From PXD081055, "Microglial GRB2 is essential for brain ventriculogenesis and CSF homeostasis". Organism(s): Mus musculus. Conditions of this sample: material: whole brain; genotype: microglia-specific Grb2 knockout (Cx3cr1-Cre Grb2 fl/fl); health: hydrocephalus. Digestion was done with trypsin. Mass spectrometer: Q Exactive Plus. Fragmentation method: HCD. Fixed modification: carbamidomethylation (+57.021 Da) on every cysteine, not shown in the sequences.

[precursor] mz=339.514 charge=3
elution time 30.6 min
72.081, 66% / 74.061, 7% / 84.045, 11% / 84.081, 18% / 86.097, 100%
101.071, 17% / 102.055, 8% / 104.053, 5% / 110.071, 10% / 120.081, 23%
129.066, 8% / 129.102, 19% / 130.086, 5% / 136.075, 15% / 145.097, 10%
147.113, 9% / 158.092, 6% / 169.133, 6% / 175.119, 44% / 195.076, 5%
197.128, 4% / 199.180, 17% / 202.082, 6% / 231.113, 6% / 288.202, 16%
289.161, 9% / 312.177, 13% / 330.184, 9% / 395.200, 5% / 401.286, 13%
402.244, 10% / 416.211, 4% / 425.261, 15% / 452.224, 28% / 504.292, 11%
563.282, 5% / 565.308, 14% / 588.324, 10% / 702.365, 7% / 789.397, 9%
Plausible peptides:
- VGASNYLHR | 99%
Calculated monoisotopic mass: 1015.5199 Da; Matched intensity: 57%; Protein: F-box only protein 22 (Fbxo22, Q78JE5); Species: Mus musculus; Order not fixed by the main ion series: V1-A3
Peak assignments: 86.10 (imm(L/I)), 72.08 (imm(V)), 175.12 (y1), 129.10 (a2), 101.07 (internal-GA-CO), 136.08 (imm(Y)), 425.26 (y3), 312.18 (y2), 588.32 (y4), 110.07 (imm(H)), 789.40 (y6), 129.07 (internal-GA), 702.37 (y5), 158.09 (y1-NH3), 202.08 (internal-SN), 395.20 (y6 2+)